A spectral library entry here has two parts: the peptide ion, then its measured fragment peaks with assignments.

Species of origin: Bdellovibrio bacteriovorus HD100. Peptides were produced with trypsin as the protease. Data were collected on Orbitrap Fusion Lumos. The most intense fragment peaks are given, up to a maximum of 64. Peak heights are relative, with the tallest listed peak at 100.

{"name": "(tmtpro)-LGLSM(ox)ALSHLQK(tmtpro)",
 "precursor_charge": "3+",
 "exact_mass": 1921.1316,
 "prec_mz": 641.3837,
 "masses": [120.081, 223.155, 225.098, 226.822, 230.170, 251.150, 305.213, 329.215, 338.182, 370.734, 375.166, 376.288, 388.287, 390.304, 402.733, 403.160, 404.164, 404.282, 415.263, 418.298, 447.258, 451.319, 458.780, 475.320, 517.366, 561.372, 562.351, 569.848, 571.356, 574.839, 579.379, 583.845, 588.403, 620.051, 648.345, 649.348, 692.461, 704.417, 720.928, 758.475, 763.368, 764.375, 765.379, 765.474, 766.478, 822.470, 829.513, 849.008, 850.508, 852.012, 893.506, 916.553, 942.593, 1006.593, 1011.613, 1029.627, 1075.611, 1093.624, 1120.692, 1121.697, 1123.708, 1126.694, 1127.713, 1547.898],
 "heights": [64, 8, 12, 20, 17, 8, 20, 12, 14, 10, 28, 7, 12, 7, 34, 14, 15, 24, 50, 27, 12, 75, 20, 18, 27, 11, 27, 11, 20, 18, 93, 16, 35, 87, 48, 100, 80, 8, 8, 15, 6, 16, 24, 11, 39, 16, 56, 17, 19, 24, 31, 35, 26, 23, 15, 42, 11, 22, 12, 16, 11, 6, 6, 5],
 "label": ["", "internal HL-CO", "internal SH", "", "", "internal HL", "tag ion", "", "internal LSH", "", "", "", "", "a1", "", "", "", "", "y4++", "b1", "", "y1", "y5++", "b2", "", "", "y2-NH3", "", "", "", "y2", "", "b3", "precursor-CH4SO+++", "", "", "y3", "", "", "b5-CH4SO", "", "", "", "", "", "b5", "y4", "", "", "", "b6", "y5", "b7-CH4SO", "b7", "", "y6", "b8-H2O", "b8", "", "", "", "", "", ""]}
P(correct): 0.99

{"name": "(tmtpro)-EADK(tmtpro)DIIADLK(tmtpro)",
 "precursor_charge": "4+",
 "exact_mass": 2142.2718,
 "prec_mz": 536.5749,
 "masses": [149.044, 167.055, 201.123, 221.084, 223.063, 226.814, 226.830, 230.169, 239.094, 243.421, 281.050, 299.061, 305.214, 322.670, 341.018, 344.975, 355.069, 359.027, 372.203, 388.287, 404.283, 406.712, 415.035, 415.719, 429.087, 434.257, 450.317, 451.320, 503.107, 526.814, 533.324, 548.336, 564.404, 583.824, 584.328, 584.884, 640.368, 640.869, 644.327, 663.365, 679.428, 697.409, 719.407, 732.921, 745.474, 750.469, 790.443, 863.447, 863.554, 1012.535, 1604.729],
 "heights": [8, 14, 2, 2, 5, 14, 11, 2, 8, 1, 16, 100, 3, 4, 2, 12, 2, 21, 2, 2, 2, 6, 43, 3, 2, 4, 5, 20, 8, 5, 3, 3, 6, 7, 70, 2, 4, 29, 2, 1, 8, 4, 2, 1, 2, 7, 6, 1, 2, 1, 1],
 "label": ["", "", "", "", "", "", "", "", "", "", "", "", "tag ion", "", "", "", "", "", "", "", "", "", "", "", "", "b1", "", "y1", "", "b4++", "", "", "y2", "", "b5++", "", "", "b6++", "", "internal DK(tmtpro)D", "y3", "b7++", "", "b8++", "", "y4", "b9++", "", "y5", "", ""]}
P(correct): 0.99

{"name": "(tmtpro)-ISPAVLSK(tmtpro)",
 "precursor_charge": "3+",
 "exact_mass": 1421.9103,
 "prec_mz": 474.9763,
 "masses": [226.822, 230.170, 232.154, 246.150, 271.177, 272.148, 280.661, 288.202, 289.174, 292.690, 303.172, 305.214, 316.180, 323.718, 337.214, 342.724, 362.236, 387.271, 390.303, 418.298, 447.325, 451.320, 453.942, 470.307, 487.319, 491.294, 505.329, 508.340, 538.351, 571.354, 588.404, 589.407, 599.351, 605.336, 632.392, 645.423, 648.377, 651.435, 673.419, 676.372, 684.440, 744.491, 745.504, 750.501, 755.475, 772.489, 869.520, 890.503, 1102.635, 1155.742, 1155.889, 1264.839, 1295.420],
 "heights": [27, 7, 4, 4, 3, 4, 7, 13, 5, 5, 4, 12, 3, 5, 3, 4, 71, 15, 6, 28, 45, 35, 5, 5, 21, 14, 40, 4, 89, 38, 6, 7, 9, 42, 6, 21, 9, 33, 100, 27, 18, 12, 4, 3, 7, 33, 3, 5, 4, 3, 3, 2, 3],
 "label": ["", "", "", "", "", "", "", "", "", "", "", "tag ion", "", "", "", "", "", "", "a1", "b1", "", "y1", "", "", "b2-H2O", "", "b2", "", "y2", "", "", "", "", "", "", "a4", "", "y3", "b4", "", "", "a5", "", "y4", "", "b5", "", "", "", "", "", "", ""]}
P(correct): 0.99

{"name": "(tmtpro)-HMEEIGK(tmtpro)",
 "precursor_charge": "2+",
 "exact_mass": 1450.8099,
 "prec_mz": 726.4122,
 "masses": [226.813, 226.829, 230.171, 244.456, 279.610, 305.214, 319.460, 322.303, 414.279, 440.195, 442.273, 451.323, 508.340, 527.195, 573.315, 621.427, 674.363, 702.355, 745.369, 750.467, 803.403, 831.399, 854.438, 879.516, 919.026, 944.485, 1001.509, 1010.552, 1147.612, 1222.668, 1290.687, 1292.689, 1293.689, 1294.691, 1296.699],
 "heights": [58, 100, 11, 6, 7, 14, 7, 7, 31, 8, 51, 13, 53, 9, 21, 24, 8, 24, 8, 13, 12, 59, 8, 27, 8, 26, 12, 37, 14, 8, 41, 45, 50, 52, 43],
 "label": ["", "", "", "", "", "tag ion", "", "", "a1", "", "b1", "y1", "y2", "", "b2", "y3", "a3", "b3", "", "y4", "a4", "b4", "", "y5", "", "b5", "b6", "y6", "", "", "", "", "", "", ""]}
P(correct): 0.99

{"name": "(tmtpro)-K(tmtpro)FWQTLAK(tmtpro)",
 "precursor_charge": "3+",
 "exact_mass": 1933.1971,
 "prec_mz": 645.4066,
 "masses": [226.822, 230.170, 232.176, 259.092, 288.203, 305.214, 323.224, 338.721, 369.262, 388.288, 390.305, 404.283, 418.298, 428.799, 436.255, 442.796, 451.319, 452.283, 491.324, 508.339, 521.838, 522.357, 535.836, 565.366, 579.383, 599.864, 635.441, 636.333, 648.342, 649.341, 650.391, 698.410, 706.931, 719.391, 736.490, 737.510, 742.449, 749.385, 751.457, 752.394, 846.447, 847.434, 864.544, 887.042, 887.540, 888.038, 911.522, 916.474, 958.487, 1040.594, 1050.631, 1085.547, 1128.650, 1156.189, 1197.692, 1198.712, 1251.710, 1412.848, 1611.938, 1615.925, 1617.956, 1619.957, 1621.972, 1623.958],
 "heights": [100, 33, 15, 10, 9, 51, 26, 8, 12, 30, 6, 7, 15, 8, 7, 15, 75, 23, 8, 11, 11, 44, 18, 27, 10, 32, 34, 10, 10, 13, 32, 13, 22, 14, 28, 10, 10, 10, 5, 6, 21, 27, 21, 42, 53, 80, 6, 7, 7, 6, 11, 6, 10, 5, 13, 9, 6, 5, 20, 29, 20, 12, 9, 9],
 "label": ["", "", "", "", "", "tag ion", "", "", "b1++", "", "", "", "", "", "", "b2++", "y1", "", "", "", "", "y2", "b3++", "", "", "b4++", "y3", "", "", "", "b5++", "b6-NH3++", "b6++", "", "y4", "b1", "b7++", "", "", "", "", "", "y5", "", "", "", "", "", "", "", "y6", "", "", "", "y7", "b4", "", "b6", "", "", "", "", "", ""]}
P(correct): 0.99